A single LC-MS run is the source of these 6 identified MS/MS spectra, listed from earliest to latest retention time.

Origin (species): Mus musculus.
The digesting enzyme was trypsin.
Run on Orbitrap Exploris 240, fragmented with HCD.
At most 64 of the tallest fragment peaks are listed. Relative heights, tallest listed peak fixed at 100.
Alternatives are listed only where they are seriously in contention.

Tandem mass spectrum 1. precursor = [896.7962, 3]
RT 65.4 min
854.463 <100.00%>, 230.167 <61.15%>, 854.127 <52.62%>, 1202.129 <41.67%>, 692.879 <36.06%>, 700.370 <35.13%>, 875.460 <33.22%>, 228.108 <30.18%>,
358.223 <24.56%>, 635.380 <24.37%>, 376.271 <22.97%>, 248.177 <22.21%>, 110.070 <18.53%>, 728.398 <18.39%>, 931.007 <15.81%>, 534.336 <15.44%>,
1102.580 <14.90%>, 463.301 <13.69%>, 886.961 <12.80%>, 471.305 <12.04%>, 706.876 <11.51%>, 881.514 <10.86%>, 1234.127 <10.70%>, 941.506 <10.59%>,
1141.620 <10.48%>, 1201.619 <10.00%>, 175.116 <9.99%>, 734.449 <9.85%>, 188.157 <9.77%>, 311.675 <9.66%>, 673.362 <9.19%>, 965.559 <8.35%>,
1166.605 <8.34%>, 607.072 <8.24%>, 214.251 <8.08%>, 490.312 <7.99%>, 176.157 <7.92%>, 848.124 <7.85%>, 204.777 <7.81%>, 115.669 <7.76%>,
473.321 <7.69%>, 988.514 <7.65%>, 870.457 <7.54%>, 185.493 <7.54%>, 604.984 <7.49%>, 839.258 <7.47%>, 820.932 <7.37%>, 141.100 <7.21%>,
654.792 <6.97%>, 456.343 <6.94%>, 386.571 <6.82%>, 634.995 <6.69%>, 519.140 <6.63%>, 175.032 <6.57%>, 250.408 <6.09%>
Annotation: 376.271 is y1 +K[TMT6plex]; 463.301 is y2 +S; 534.336 is y3 +A; 635.380 is y4 +T; 734.449 is y5 +V; 881.514 is y6 +F; 358.223 is b1 +[TMT6plex]-Q; 471.305 is b2 +I; 700.370 is b4 +ND; 941.506 is b6 +IQ; 1141.620 is b8 +LS; 706.876 is b10^2 +RD; 875.460 is parent-CH4SO^3; 230.167 is cleaved tag
Possible identities:
* [TMT6plex]-QINDIQLSRDM[Oxidation]TM[Oxidation]FVTASK[TMT6plex] [0.99]
Modifications: a TMT 6/10/11-plex tag on the N-terminus, oxidation on M11, oxidation on M13 and a TMT 6/10/11-plex tag on K19
Formula: C109[13C]8H196N28[15N]2O37S2
Precursor mass error: -13.4 ppm
Share of listed intensity explained: 33%
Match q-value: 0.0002
Organism: Mus musculus

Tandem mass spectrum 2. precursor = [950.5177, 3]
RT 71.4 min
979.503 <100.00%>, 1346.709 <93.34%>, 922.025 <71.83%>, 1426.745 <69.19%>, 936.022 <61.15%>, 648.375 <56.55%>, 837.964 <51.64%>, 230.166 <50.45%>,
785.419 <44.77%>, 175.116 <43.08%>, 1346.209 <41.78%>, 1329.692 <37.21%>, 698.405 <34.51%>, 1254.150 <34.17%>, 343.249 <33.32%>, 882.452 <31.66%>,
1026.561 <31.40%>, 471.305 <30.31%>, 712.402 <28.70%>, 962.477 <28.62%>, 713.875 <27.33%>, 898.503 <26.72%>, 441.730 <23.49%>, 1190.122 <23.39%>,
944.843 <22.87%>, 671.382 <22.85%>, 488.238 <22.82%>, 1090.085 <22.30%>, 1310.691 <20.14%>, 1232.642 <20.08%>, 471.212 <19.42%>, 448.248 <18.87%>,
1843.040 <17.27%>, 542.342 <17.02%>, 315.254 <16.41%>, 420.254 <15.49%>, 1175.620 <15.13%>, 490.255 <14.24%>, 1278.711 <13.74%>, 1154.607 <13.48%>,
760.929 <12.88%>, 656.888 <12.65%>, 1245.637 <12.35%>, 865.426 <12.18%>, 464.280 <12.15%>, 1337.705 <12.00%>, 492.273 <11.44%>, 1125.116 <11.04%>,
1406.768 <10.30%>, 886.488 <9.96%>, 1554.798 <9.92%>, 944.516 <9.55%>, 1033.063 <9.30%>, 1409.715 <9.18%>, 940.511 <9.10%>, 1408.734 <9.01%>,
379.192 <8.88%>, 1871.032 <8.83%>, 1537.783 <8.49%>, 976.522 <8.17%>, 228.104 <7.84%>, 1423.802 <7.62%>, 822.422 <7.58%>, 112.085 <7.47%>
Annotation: 175.116 is y1 +R; 488.238 is y4 +PSE; 882.452 is y8; 441.730 is y8^2; 979.503 is y9 +P; 490.255 is y9^2; 1175.620 is y11 +PV; 1232.642 is y12 +G; 1329.692 is y13 +P; 1426.745 is y14 +P; 713.875 is y14^2; 1554.798 is y15 +Q; 976.522 is y18^2 +QLR; 1033.063 is y19^2 +L; 1090.085 is y20^2 +N; 1154.607 is y21^2 +E; 1190.122 is y22^2 +A; 1254.150 is y23^2 +Q; 343.249 is b1 +[TMT6plex]-L; 471.305 is b2 +Q; 542.342 is b3 +A; 671.382 is b4 +E; 785.419 is b5 +N; 898.503 is b6 +L; 1026.561 is b7 +Q; 648.375 is b9^2 +LR; 1423.802 is b10 +Q; 712.402 is b10^2; 760.929 is b11^2 +P; 837.964 is b13^2 +PG; 886.488 is b14^2 +P; 1871.032 is b15 +V; 936.022 is b15^2; 1125.116 is b19^2; 471.212 is y4-NH3; 865.426 is y8-NH3; 962.477 is y9-NH3; 1408.734 is y14-H2O; 1409.715 is y14-NH3; 1537.783 is y15-NH3; 1245.637 is y23-NH3^2; 1278.711 is b9-NH3; 1406.768 is b10-NH3; 315.254 is a1; 1843.040 is a15; 944.516 is parent-H2O^3; 944.843 is parent-NH3^3; 379.192 is int PPPS; 448.248 is int PPGPV; 492.273 is int PPPSL; 112.085 is imm(R-NH3); 230.166 is cleaved tag
Possible identities:
* [TMT6plex]-LQAENLQLRQPPGPVPPPSLPSER [0.99]
Modifications: a TMT 6/10/11-plex tag on the N-terminus
Formula: C124[13C]4H210N35[15N]O37
Precursor mass error: -15.8 ppm
Share of listed intensity explained: 79%
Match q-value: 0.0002
Organism: Mus musculus

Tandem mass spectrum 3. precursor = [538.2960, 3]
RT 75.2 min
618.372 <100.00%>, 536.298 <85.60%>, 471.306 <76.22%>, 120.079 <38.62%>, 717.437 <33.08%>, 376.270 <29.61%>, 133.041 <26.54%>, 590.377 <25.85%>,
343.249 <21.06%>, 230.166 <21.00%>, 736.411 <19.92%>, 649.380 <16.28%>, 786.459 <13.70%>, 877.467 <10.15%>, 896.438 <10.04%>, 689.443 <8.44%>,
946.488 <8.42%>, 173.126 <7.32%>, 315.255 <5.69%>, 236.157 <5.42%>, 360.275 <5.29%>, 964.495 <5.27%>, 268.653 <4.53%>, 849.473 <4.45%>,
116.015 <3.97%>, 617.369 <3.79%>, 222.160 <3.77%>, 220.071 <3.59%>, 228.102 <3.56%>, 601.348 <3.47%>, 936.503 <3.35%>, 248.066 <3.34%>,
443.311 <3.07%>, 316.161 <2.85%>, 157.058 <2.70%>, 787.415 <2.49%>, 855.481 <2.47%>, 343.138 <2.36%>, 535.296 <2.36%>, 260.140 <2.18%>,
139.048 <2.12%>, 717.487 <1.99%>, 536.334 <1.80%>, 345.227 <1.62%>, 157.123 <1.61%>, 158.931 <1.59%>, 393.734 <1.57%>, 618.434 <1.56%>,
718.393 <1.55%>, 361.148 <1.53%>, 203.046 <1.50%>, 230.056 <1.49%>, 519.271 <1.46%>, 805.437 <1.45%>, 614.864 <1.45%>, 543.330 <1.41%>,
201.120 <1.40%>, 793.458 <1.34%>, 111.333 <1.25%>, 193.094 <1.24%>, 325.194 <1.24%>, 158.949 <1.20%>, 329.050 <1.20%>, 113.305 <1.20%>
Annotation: 376.270 is y1 +K[TMT6plex]; 536.298 is y2 +C[Carbamidomethyl]; 268.653 is y2^2; 649.380 is y3 +L; 325.194 is y3^2; 736.411 is y4 +S; 896.438 is y5 +C[Carbamidomethyl]; 343.249 is b1 +[TMT6plex]-I; 471.306 is b2 +Q; 618.372 is b3 +F; 717.437 is b4 +V; 877.467 is b5 +C[Carbamidomethyl]; 964.495 is b6 +S; 519.271 is y2-NH3; 260.140 is y2-NH3^2; 601.348 is b3-NH3; 946.488 is b6-H2O; 315.255 is a1; 443.311 is a2; 590.377 is a3; 689.443 is a4; 849.473 is a5; 936.503 is a6; 173.126 is int SL-CO; 201.120 is int SL; 220.071 is int C[Carbamidomethyl]S-CO; 230.056 is int C[Carbamidomethyl]S-H2O; 248.066 is int C[Carbamidomethyl]S; 343.138 is int C[Carbamidomethyl]SL-H2O; 361.148 is int C[Carbamidomethyl]SL; 120.079 is imm(F); 133.041 is imm(C(cam)); 230.166 is cleaved tag
Possible identities:
* [TMT6plex]-IQFVC[Carbamidomethyl]SLC[Carbamidomethyl]K[TMT6plex] [0.99]
Modifications: a TMT 6/10/11-plex tag on the N-terminus, carbamidomethylation on C5, carbamidomethylation on C8 and a TMT 6/10/11-plex tag on K9
Formula: C66[13C]8H123N15[15N]2O18S2
Precursor mass error: -13.7 ppm
Share of listed intensity explained: 88%
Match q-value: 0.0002
Organism: Mus musculus

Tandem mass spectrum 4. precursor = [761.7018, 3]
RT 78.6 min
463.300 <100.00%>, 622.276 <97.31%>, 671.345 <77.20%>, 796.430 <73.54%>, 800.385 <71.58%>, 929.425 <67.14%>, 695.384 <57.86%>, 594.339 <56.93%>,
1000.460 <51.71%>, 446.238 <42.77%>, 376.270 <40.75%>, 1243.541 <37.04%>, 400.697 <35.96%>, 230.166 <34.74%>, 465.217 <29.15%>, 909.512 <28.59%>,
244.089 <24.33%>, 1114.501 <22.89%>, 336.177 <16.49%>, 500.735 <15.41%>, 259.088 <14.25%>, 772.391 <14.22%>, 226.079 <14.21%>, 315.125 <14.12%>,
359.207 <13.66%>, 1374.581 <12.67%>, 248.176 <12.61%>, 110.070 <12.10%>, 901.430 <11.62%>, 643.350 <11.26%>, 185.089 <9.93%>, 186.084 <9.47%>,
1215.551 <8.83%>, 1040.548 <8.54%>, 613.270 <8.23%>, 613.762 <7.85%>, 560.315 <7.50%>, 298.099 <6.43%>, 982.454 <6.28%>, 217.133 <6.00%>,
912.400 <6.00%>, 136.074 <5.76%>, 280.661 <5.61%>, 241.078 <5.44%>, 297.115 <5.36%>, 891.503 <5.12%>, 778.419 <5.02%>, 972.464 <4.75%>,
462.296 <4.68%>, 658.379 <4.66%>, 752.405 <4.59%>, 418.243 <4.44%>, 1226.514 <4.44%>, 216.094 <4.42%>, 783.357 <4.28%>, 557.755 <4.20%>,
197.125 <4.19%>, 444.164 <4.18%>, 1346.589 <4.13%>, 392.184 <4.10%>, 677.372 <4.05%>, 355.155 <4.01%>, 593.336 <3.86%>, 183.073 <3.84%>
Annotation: 376.270 is y1 +K[TMT6plex]; 463.300 is y2 +S; 594.339 is y3 +M; 695.384 is y4 +T; 796.430 is y5 +T; 909.512 is y6 +L; 1040.548 is y7 +M; 359.207 is b1 +[TMT6plex]-E; 446.238 is b2 +S; 671.345 is b4 +PQ; 800.385 is b5 +E; 929.425 is b6 +E; 1000.460 is b7 +A; 1114.501 is b8 +N; 1243.541 is b9 +E; 1374.581 is b10 +M; 677.372 is y4-H2O; 778.419 is y5-H2O; 891.503 is y6-H2O; 783.357 is b5-NH3; 912.400 is b6-NH3; 982.454 is b7-H2O; 1226.514 is b9-NH3; 418.243 is a2; 643.350 is a4; 772.391 is a5; 901.430 is a6; 972.464 is a7; 1215.551 is a9; 1346.589 is a10; 185.089 is int SP; 186.084 is int AN; 216.094 is int NE-CO; 226.079 is int NE-H2O; 241.078 is int EE-H2O; 244.089 is int NE; 259.088 is int EE; 297.115 is int EAN-H2O; 315.125 is int EAN; 355.155 is int PQE; 444.164 is int EEAN; 230.166 is cleaved tag
Possible identities:
* [TMT6plex]-ESPQEEANEMLTTMSK[TMT6plex] [0.99]
Modifications: a TMT 6/10/11-plex tag on the N-terminus and a TMT 6/10/11-plex tag on K16
Formula: C89[13C]8H161N21[15N]2O35S2
Precursor mass error: -14.9 ppm
Share of listed intensity explained: 77%
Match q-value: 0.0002
Organism: Mus musculus

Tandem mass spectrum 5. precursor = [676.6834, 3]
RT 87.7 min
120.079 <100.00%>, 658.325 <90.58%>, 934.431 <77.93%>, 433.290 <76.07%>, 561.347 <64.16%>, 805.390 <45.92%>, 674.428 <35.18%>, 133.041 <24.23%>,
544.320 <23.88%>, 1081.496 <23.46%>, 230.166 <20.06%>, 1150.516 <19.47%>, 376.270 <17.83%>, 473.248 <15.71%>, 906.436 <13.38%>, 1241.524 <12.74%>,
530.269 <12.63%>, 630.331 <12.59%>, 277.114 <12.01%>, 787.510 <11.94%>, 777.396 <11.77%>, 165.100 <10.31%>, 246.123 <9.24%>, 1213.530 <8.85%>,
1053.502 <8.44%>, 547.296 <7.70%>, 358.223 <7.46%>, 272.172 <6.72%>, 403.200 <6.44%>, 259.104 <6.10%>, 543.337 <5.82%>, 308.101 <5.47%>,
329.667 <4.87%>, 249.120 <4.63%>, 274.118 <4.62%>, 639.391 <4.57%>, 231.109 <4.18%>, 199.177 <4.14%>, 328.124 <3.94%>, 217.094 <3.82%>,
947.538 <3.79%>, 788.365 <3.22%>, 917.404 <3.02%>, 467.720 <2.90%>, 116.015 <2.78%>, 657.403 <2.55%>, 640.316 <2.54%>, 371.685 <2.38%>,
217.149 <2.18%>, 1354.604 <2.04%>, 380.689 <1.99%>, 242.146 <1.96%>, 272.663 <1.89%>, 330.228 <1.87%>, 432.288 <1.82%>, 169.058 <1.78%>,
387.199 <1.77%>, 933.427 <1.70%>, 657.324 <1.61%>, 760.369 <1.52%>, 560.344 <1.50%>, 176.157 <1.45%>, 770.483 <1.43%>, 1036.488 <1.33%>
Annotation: 376.270 is y1 +K[TMT6plex]; 433.290 is y2 +G; 217.149 is y2^2; 561.347 is y3 +Q; 674.428 is y4 +L; 787.510 is y5 +L; 947.538 is y6 +C[Carbamidomethyl]; 358.223 is b1 +[TMT6plex]-Q; 473.248 is b2 +D; 530.269 is b3 +G; 658.325 is b4 +Q; 805.390 is b5 +F; 934.431 is b6 +E; 1081.496 is b7 +F; 1241.524 is b8 +C[Carbamidomethyl]; 1354.604 is b9 +L; 543.337 is y3-H2O; 544.320 is y3-NH3; 272.663 is y3-NH3^2; 657.403 is y4-NH3; 770.483 is y5-NH3; 640.316 is b4-H2O; 788.365 is b5-NH3; 917.404 is b6-NH3; 330.228 is a1; 630.331 is a4; 777.396 is a5; 906.436 is a6; 1053.502 is a7; 1213.530 is a8; 242.146 is int LQ; 246.123 is int C[Carbamidomethyl]L-CO; 249.120 is int FE-CO; 259.104 is int FE-H2O; 274.118 is int C[Carbamidomethyl]L; 277.114 is int FE; 308.101 is int FC[Carbamidomethyl]; 387.199 is int C[Carbamidomethyl]LL; 120.079 is imm(F); 133.041 is imm(C(cam)); 230.166 is cleaved tag
Possible identities:
* [TMT6plex]-QDGQFEFC[Carbamidomethyl]LLQGK[TMT6plex] [0.99]
Modifications: a TMT 6/10/11-plex tag on the N-terminus, carbamidomethylation on C8 and a TMT 6/10/11-plex tag on K13
Formula: C85[13C]8H144N20[15N]2O26S
Precursor mass error: -13.2 ppm
Share of listed intensity explained: 89%
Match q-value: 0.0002
Organism: Mus musculus

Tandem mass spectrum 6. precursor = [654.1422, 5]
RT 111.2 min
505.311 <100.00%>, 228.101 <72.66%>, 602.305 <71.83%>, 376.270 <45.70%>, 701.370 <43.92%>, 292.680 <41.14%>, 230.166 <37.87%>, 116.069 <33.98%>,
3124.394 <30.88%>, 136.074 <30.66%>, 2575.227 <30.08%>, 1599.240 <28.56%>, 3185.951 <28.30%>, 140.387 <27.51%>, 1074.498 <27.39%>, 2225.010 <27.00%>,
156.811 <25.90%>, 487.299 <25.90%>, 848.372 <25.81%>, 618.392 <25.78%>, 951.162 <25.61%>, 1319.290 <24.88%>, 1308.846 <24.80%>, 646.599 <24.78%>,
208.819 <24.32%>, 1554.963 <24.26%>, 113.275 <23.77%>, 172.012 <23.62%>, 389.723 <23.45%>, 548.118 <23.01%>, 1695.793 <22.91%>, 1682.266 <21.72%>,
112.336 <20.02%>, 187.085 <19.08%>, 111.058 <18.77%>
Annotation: 376.270 is y1 +K[TMT6plex]; 505.311 is y2 +E; 618.392 is y3 +I; 951.162 is y19^3; 602.305 is b3 +[TMT6plex]-EGW; 701.370 is b4 +V; 487.299 is y2-H2O; 136.074 is imm(Y); 230.166 is cleaved tag
Possible identities:
* [TMT6plex]-EGWVEQDPK[TMT6plex]EILQSVYEC[Carbamidomethyl]IEK[TMT6plex] [0.90]
Modifications: a TMT 6/10/11-plex tag on the N-terminus, a TMT 6/10/11-plex tag on K9, carbamidomethylation on C18 and a TMT 6/10/11-plex tag on K21
Formula: C138[13C]12H235N30[15N]3O45S
Precursor mass error: -12.3 ppm
Share of listed intensity explained: 36%
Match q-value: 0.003
Organism: Mus musculus